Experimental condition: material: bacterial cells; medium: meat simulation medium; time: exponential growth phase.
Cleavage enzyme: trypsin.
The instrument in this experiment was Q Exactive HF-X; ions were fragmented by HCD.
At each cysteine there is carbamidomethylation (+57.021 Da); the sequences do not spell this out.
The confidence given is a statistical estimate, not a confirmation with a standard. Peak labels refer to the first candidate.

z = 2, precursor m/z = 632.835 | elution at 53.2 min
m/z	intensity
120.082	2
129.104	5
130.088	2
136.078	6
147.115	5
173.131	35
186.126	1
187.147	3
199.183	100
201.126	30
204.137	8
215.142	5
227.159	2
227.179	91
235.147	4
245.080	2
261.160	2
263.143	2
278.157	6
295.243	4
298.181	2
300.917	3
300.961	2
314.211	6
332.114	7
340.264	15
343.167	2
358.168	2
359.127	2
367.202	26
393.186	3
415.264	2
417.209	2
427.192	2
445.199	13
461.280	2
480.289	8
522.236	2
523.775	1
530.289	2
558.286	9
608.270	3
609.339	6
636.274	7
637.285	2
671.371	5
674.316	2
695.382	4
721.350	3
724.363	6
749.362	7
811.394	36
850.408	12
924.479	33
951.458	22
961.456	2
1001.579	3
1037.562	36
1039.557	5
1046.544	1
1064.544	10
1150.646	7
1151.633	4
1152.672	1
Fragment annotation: y1+ +K = 147.115, y2+ +M = 278.157, y3+ +D = 393.186, y5+ +NE = 636.274, y6+ +L = 749.362, y7+ +T = 850.408, y8+ +T = 951.458, y9+ +L = 1064.544, b2+ +SL = 201.126, b3+ +L = 314.211, b4+ +T = 415.264, y1-H2O+ = 129.104, y1-NH3+ = 130.088, y9-H2O++ = 523.775, a2+ = 173.131, int. NED = 359.127
Possible identities:
#1 SLLTTLNEDMK (prob. 99%)
Modified residues: none
Elemental formula: C53H93N13O20S
Calculated monoisotopic mass: 1263.6381 Da
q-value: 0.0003
Looks chimeric with: ILIISDEIYGK, 2+, precursor 632.37. Ions: y2+ = 204.137, b2+ = 227.179, b3+ = 340.264, y3+ = 367.202, y4+ = 480.289, y6+ = 724.363, y7+ = 811.394, y8+ = 924.479, y9+ = 1037.562, y10+ = 1150.646